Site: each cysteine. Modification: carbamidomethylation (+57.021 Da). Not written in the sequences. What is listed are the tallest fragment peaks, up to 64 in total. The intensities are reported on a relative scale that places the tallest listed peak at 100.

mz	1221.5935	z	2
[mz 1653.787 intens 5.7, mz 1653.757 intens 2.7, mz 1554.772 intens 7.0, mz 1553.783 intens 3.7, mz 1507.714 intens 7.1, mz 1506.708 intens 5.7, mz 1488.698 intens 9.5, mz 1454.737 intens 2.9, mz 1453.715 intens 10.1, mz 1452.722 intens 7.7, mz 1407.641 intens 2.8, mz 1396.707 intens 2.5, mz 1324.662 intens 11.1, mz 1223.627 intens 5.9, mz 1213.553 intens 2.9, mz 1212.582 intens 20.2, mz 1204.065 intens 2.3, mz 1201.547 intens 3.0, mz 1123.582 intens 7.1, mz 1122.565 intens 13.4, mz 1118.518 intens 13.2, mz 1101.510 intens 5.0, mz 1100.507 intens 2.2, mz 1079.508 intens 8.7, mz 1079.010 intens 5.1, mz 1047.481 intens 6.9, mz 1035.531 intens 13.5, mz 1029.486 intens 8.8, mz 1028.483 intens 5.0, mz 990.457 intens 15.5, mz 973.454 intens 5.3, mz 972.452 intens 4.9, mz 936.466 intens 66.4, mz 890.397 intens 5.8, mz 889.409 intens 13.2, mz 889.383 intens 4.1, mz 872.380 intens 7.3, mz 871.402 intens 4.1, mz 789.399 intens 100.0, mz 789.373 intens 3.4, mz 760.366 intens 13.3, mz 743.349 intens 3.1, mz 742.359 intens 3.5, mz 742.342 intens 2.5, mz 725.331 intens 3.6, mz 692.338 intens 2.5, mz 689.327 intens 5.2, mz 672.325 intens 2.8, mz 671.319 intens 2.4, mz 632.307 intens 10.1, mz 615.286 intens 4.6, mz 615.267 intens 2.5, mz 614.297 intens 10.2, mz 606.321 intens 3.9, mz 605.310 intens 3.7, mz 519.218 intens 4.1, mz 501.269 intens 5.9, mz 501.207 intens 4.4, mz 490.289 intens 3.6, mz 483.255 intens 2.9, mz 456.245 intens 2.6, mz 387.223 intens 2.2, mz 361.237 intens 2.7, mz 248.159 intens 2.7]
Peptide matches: {"ATITNMGAETGATTSVFPSDEITK": 0.99}
Mass error: +3.8 ppm
Explained intensity: 84%
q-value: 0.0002
From protein: 3-isopropylmalate dehydratase large subunit (NEF87_000074, A0ABY6HMI2)
Protein's organism: Candidatus Lokiarchaeum
Measured neutral mass: 2441.172 Da
Labelled peaks:
| m/z | ion |
|---|---|
| 248.159 | y_2 |
| 387.223 | b_4 |
| 483.255 | b_5-H2O |
| 490.289 | y_4 |
| 501.269 | b_5 |
| 605.310 | y_5 |
| 614.297 | b_6-H2O |
| 615.286 | b_6-NH3 |
| 632.307 | b_6 |
| 671.319 | b_7-H2O |
| 689.327 | b_7 |
| 692.338 | y_6 |
| 742.359 | b_8-H2O |
| 743.349 | b_8-NH3 |
| 760.366 | b_8 |
| 789.399 | y_7 |
| 871.402 | b_9-H2O |
| 872.380 | b_9-NH3 |
| 889.409 | b_9 |
| 936.466 | y_8 |
| 972.452 | b_10-H2O |
| 973.454 | b_10-H2O 13C |
| 990.457 | b_10 |
| 1028.483 | y_20^2 |
| 1035.531 | y_9 |
| 1047.481 | b_11 |
| 1079.010 | y_21^2 |
| 1079.508 | y_21^2 13C |
| 1100.507 | b_12-H2O |
| 1118.518 | b_12 |
| 1122.565 | y_10 |
| 1201.547 | b_13-H2O |
| 1212.582 | prec-H2O^2 |
| 1223.627 | y_11 |
| 1324.662 | y_12 |
| 1407.641 | b_15 |
| 1452.722 | y_14 |
| 1453.715 | y_14 13C |
| 1488.698 | b_16-H2O |
| 1506.708 | b_16 |
| 1507.714 | b_16 13C |
| 1553.783 | y_15 |
| 1653.787 | b_17 |

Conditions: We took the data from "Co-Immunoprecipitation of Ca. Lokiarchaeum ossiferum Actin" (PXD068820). The sample was obtained from Candidatus Lokiarchaeum ossiferum. Experimental condition: material: formaldehyde-crosslinked cell lysate; treatment: IgG beads (control); extract: immunoprecipitation, on-bead digest. The peptides come from proteins digested with trypsin. Instrument used: timsTOF HT.